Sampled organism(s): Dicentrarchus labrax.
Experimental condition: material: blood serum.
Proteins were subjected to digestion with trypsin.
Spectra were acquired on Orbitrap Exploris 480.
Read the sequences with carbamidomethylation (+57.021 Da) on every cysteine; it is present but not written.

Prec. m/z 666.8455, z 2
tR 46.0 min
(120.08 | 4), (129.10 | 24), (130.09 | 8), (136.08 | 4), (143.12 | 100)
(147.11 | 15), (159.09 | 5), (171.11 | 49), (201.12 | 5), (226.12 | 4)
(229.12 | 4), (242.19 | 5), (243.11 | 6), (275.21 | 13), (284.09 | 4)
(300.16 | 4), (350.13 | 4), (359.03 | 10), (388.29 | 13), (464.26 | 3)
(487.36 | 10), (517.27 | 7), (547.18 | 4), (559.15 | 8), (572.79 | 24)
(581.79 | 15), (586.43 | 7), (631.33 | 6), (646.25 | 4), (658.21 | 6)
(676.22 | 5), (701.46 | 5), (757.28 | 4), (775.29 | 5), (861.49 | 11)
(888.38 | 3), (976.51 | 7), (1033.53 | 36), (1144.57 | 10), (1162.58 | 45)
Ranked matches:
#1 AVEGDCDVVLKK, almost certain
Elemental formula: C56H97N15O20S
Error: +0.7 ppm
Intensity explained: 84%
Cleavages seen: 11 of 11
Ions assigned: y(1)+ (147.11), y(2)+ (275.21), y(3)+ (388.29), y(4)+ (487.36), y(5)+ (586.43), y(6)+ (701.46), y(7)+ (861.49), y(8)+ (976.51), y(9)+ (1033.53), y(9)++ (517.27), y(10)+ (1162.58), y(10)++ (581.79), y(11)++ (631.33), b(2)+ (171.11), b(3)+ (300.16), y(1)-H2O+ (129.10), y(1)-NH3+ (130.09), y(10)-H2O+ (1144.57), y(10)-H2O++ (572.79), a(2)+ (143.12), int(VE-CO) (201.12), int(VE) (229.12), int(LK) (242.19)